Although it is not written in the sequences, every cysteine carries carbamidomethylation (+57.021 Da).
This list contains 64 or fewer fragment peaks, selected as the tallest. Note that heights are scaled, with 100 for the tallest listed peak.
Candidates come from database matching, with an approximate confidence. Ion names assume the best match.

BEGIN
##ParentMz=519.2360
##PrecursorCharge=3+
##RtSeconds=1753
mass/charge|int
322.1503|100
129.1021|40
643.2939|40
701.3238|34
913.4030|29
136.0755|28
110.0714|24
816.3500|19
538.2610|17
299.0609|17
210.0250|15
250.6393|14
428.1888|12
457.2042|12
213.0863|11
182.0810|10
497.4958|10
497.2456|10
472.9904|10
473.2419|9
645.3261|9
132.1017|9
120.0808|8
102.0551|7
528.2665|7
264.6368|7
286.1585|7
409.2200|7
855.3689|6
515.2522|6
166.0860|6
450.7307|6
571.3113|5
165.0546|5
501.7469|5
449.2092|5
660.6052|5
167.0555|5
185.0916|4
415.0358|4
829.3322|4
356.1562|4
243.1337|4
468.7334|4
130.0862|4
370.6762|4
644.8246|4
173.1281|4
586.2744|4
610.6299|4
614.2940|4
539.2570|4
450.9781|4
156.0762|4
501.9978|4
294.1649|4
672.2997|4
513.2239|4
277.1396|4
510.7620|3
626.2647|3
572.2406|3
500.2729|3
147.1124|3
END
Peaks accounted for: 182.0810 [y1]; 409.2200 [y3]; 538.2610 [y4]; 701.3238 [y5]; 816.3500 [y6]; 913.4030 [y7]; 457.2042 [y7^2]; 294.1649 [b2]; 528.2665 [b4]; 264.6368 [b4^2]; 643.2939 [b5]; 322.1503 [b5^2]; 370.6762 [b6^2]; 855.3689 [b7]; 428.1888 [b7^2]; 277.1396 [b2-NH3]; 626.2647 [b5-NH3]; 500.2729 [a4]; 185.0916 [int DP-CO]; 213.0863 [int DP]; 102.0551 [imm E]; 110.0714 [imm H]; 136.0755 [imm Y]
Candidate: HRAYDPDYERAY (secure, 99%)
Modified residues: none; Calculated monoisotopic mass: 1554.6852 Da; Error: +0.7 ppm; Intensity explained: 58%; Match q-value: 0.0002; Species: Homo sapiens; Order taken from the database: H1-R2, A3-Y4, R10-A11

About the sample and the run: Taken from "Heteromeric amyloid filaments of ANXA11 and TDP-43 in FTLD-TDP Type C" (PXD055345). The sample was obtained from Homo sapiens. Recorded for this sample: material: prefrontal cortex, sarkosyl-insoluble filament extract; clinical group: FTLD-TDP type C; extract: sarkosyl-insoluble, chymotrypsin digest; fraction: 1. Digestion protease: chymotrypsin. Instrument: Q Exactive Plus (fragmentation by HCD).